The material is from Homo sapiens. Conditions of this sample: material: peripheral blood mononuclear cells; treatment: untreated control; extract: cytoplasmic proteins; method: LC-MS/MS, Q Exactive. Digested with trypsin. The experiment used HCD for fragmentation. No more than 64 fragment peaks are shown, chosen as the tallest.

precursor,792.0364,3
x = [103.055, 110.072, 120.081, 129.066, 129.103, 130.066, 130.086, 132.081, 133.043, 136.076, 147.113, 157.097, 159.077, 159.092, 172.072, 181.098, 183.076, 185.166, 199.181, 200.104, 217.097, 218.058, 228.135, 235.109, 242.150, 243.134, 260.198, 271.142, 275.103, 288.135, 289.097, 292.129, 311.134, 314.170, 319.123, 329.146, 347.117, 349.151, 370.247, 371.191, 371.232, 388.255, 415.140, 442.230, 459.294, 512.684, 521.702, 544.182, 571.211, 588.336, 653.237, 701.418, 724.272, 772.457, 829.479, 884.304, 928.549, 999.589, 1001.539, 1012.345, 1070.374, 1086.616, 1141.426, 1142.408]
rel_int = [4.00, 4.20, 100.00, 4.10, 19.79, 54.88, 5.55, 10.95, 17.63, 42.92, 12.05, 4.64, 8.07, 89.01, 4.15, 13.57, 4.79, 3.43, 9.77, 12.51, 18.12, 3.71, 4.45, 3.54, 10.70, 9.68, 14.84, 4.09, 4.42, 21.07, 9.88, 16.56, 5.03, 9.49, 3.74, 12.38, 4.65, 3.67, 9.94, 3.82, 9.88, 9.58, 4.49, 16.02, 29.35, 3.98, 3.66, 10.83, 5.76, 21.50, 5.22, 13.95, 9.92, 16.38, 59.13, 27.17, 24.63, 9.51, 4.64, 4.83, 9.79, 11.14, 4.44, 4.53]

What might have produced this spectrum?
YQGSC(cam)GAC(cam)WAFSAVGALEAQLK 99%

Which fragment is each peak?
y1 = 147.113, y2 = 260.198, y3 = 388.255, y4 = 459.294, y5 = 588.336, y6 = 701.418, y7 = 772.457, y8 = 829.479, y9 = 928.549, y10 = 999.589, y11 = 1086.616, b2 = 292.129, b3 = 349.151, b6 = 653.237, b7 = 724.272, b8 = 884.304, b9 = 1070.374, b10 = 1141.426, y1-H2O = 129.103, y1-NH3 = 130.086, y3-H2O = 370.247, y3-NH3 = 371.232, b2-NH3 = 275.103, GA internal = 129.066, VG internal = 157.097, SA internal = 159.077, AQ internal = 200.104, FS-H2O internal = 217.097, C(cam)G internal = 218.058, AVG internal = 228.135, FS internal = 235.109, QL internal = 242.150, LE internal = 243.134, C(cam)GA internal = 289.097, EAQ-H2O internal = 311.134, ALE internal = 314.170, C(cam)W-CO internal = 319.123, EAQ internal = 329.146, C(cam)W internal = 347.117, GALE internal = 371.191, LEAQ internal = 442.230, F immonium = 120.081, C(cam) immonium = 133.043, Y immonium = 136.076, W immonium = 159.092

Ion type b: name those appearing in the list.
b2, b3, b6, b7, b8, b9 and b10.